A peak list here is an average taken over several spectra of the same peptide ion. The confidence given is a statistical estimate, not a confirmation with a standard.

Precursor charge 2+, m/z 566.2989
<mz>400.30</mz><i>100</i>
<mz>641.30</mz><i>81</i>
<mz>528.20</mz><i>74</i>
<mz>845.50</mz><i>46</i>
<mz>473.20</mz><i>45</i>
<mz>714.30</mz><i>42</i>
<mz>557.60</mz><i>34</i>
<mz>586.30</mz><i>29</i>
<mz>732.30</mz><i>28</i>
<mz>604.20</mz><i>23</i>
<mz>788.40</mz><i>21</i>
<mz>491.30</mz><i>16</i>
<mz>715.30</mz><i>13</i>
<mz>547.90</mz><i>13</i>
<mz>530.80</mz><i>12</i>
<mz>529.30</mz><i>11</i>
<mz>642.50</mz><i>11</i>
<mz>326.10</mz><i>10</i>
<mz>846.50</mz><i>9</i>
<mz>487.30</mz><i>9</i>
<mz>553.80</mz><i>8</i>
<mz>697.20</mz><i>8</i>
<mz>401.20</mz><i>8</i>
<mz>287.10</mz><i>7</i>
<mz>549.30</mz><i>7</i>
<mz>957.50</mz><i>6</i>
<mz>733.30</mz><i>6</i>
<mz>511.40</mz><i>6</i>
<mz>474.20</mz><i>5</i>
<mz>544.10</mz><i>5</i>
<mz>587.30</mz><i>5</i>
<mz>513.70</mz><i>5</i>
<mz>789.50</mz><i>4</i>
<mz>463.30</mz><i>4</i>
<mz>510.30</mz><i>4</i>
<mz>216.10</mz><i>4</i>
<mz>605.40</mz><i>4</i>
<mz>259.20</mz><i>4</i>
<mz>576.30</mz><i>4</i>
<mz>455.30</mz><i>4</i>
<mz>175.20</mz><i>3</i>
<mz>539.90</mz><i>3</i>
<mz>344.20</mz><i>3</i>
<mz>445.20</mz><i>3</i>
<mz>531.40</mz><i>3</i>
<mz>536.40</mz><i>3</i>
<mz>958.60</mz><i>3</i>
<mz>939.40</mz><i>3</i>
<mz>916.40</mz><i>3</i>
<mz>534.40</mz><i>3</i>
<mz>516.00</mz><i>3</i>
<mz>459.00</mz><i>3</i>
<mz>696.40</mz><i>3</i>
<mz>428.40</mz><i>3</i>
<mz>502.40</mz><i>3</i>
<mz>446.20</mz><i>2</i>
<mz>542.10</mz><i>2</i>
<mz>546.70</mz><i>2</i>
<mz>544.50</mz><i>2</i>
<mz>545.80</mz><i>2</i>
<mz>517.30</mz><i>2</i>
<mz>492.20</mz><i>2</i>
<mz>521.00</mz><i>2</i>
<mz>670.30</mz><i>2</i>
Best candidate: TGGAGFIQPQR, probability 0.99
Modifications: none
Elemental formula: C49H78N16O15
Matched intensity: 81%
Cleavages seen: 8 of 10
Protein's organism: Schizosaccharomyces pombe
Annotation: 400.30 [y3], 641.30 [y5], 528.20 [y4], 845.50 [y7], 473.20 [b6-H2O], 714.30 [b8-H2O], 557.60 [prec-H2O++], 586.30 [b7-H2O], 732.30 [b8], 604.20 [b7], 788.40 [y6], 491.30 [b6], 529.30 [y4 isotope], 326.10 [b5-H2O], 846.50 [y7 isotope], 487.30 [y9++], 401.20 [y3 isotope], 287.10 [b4], 957.50 [b10], 733.30 [b8 isotope], 474.20 [b6-H2O isotope], 587.30 [b7-H2O isotope], 789.50 [y6 isotope], 510.30 [y4-H2O], 216.10 [b3], 259.20 [a4], 175.20 [y1], 344.20 [b5], 958.60 [b10 isotope], 939.40 [b10-H2O], 916.40 [y8], 492.20 [b6 isotope]

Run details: The sample was taken from Schizosaccharomyces pombe. The experiment used CID for fragmentation. The fragment scans are low resolution (about ±0.5 m/z).